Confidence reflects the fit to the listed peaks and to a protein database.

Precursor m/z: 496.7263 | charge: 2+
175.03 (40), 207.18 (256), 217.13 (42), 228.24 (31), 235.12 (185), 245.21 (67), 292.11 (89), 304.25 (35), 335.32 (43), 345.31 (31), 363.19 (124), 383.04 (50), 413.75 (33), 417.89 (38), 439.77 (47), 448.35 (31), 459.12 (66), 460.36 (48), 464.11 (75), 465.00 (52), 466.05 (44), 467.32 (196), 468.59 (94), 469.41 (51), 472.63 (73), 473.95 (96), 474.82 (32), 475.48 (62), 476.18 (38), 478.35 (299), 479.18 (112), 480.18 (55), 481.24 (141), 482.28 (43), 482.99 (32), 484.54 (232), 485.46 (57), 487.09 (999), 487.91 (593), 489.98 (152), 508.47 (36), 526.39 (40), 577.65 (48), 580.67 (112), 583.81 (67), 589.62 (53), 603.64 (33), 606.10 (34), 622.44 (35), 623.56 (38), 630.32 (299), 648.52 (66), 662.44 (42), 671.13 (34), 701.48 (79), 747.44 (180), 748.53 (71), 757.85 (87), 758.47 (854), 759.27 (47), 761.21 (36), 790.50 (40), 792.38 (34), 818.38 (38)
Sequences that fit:
1. SFGAYYER - 99%
Elemental formula: C46H61N11O14
Calculated monoisotopic mass: 991.4399 Da
Peak annotations: 175.03 -> y1 | 207.18 -> a2 | 217.13 -> b2-H2O | 235.12 -> b2 | 292.11 -> b3 | 304.25 -> y2 | 363.19 -> b4 | 467.32 -> y3 | 526.39 -> b5 | 630.32 -> y4 | 701.48 -> y5 | 758.47 -> y6 | 759.27 -> y6 iso1 | 818.38 -> b7

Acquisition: Organisms in this study: Bathymodiolus thermophilus and Bathymodiolus azoricus. Conditions of this sample: material: gill tissue. Peptides were produced with trypsin as the protease. MS2 resolution: low (0.5 m/z tolerance).